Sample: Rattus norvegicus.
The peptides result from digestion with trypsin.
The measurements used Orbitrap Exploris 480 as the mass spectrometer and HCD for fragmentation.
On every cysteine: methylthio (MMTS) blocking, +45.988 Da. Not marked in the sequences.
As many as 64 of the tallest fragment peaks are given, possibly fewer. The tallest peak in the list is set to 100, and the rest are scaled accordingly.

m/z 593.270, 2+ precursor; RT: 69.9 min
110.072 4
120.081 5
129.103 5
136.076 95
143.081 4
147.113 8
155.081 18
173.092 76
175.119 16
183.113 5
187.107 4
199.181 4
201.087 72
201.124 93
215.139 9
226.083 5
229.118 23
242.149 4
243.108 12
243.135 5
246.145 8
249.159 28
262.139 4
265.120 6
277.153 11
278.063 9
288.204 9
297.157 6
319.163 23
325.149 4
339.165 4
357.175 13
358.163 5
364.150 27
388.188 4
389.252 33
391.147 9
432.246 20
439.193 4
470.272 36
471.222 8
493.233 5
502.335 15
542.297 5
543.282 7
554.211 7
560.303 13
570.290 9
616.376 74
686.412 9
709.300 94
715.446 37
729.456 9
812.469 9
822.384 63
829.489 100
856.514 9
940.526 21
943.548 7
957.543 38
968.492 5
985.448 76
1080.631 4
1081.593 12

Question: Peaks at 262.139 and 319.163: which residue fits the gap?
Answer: Between the peaks lies a gap of 57.024, matching glycine (G), for which the residue mass is 57.021.

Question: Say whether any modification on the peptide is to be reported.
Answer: None.

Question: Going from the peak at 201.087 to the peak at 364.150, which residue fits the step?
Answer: The spacing of 163.063 matches tyrosine (Y), whose residue mass is 163.063.

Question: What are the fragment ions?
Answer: [(136.076, "immonium Y"), (709.300, "y6"), (173.092, "a2"), (985.448, "y8"), (201.087, "b2"), (822.384, "y7"), (249.159, "internal YL-28"), (364.150, "b3"), (319.163, "y3"), (432.246, "y4"), (560.303, "y5"), (277.153, "internal YL"), (391.147, "internal LCQ"), (278.063, "internal CQ"), (147.113, "y1"), (554.211, "internal YLCQ"), (543.282, "y5-17"), (493.233, "y8^2"), (129.103, "y1-18"), (542.297, "y5-18"), (242.149, "internal QI"), (262.139, "y2")]

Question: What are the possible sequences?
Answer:
1. AEYLCQIGDK [0.99]